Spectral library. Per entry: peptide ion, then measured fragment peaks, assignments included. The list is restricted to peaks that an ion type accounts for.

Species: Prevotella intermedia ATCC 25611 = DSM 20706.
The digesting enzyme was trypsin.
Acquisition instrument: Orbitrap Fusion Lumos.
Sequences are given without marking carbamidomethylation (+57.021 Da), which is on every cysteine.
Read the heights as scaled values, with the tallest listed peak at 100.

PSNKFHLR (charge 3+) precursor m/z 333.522
572.330:100 (y4)
425.262:89 (y3)
175.119:78 (y1)
110.071:48 (imm H)
86.096:47 (imm L/I)
84.080:43 (imm K-NH3)
288.203:37 (y2)
700.425:27 (y5)
285.135:26 (internal-FH)
120.081:23 (imm F)
213.135:22 (y3^2+)
157.097:17 (a2)
251.150:14 (internal-HL)
408.235:13 (y3-NH3)
276.171:10 (internal-KF)
202.082:9 (internal-SN)
257.140:9 (internal-FH-CO)
398.218:9 (internal-FHL)
158.092:8 (y1-NH3)
350.716:8 (y5^2+)
223.156:8 (internal-HL-CO)
442.741:8 (y7-NH3^2+)
555.304:7 (y4-NH3)
112.087:6 (imm R-NH3)
451.253:6 (y7^2+)
271.176:5 (y2-NH3)
477.247:5 (internal-SNKF)
683.396:5 (y5-NH3)
286.669:5 (y4^2+)
243.146:5 (internal-NK)
185.092:4 (b2)
174.087:4 (internal-SN-CO)
101.107:3 (imm K)
409.219:3 (b4-H2O)
342.204:3 (y5-NH3^2+)
157.108:3 (y1-H2O)
87.055:3 (imm N)
281.124:3 (b3-H2O)
184.072:3 (internal-SN-H2O)
270.192:2 (y2-H2O)
Confidence in the match: 0.99